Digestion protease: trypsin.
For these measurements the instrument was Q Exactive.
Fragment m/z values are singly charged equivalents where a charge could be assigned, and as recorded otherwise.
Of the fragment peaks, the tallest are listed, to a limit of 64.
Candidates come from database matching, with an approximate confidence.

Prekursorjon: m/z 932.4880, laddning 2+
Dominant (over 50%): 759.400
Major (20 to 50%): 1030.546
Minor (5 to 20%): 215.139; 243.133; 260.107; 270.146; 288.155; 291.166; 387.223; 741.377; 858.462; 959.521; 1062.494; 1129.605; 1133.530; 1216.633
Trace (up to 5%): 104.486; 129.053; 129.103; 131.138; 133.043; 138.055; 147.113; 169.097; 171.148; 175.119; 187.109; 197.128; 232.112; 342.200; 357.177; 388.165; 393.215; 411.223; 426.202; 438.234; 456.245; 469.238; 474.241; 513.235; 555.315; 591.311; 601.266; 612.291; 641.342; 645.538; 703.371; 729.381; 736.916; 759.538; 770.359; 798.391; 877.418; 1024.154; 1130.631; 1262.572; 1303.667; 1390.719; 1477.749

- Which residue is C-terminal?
  Lysine, symbol K.

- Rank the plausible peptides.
  STVVSSSSVATVPASNVSGK
Reliability: 99%
Alternative assignments: none in contention

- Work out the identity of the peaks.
  129.10	y1-H2O
147.11	y1
169.10	internal PA
187.11	y2-NH3
197.13	internal VP
270.15	b3-H2O
288.16	b3
291.17	y3
387.22	b4
456.25	b5-H2O
469.24	internal PASNV
591.31	y6
759.40	y8
858.46	y9
959.52	y10
1030.55	y11
1129.61	y12
1303.67	y14
1390.72	y15
1477.75	y16

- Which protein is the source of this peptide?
  RNA-binding protein, putative (Tb08.29H22.860, Q57VZ0), residues 362 to 381.

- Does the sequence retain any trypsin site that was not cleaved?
  None present.

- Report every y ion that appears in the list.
  y1, y3, y6, y8, y9, y10, y11, y12, y14, y15 and y16.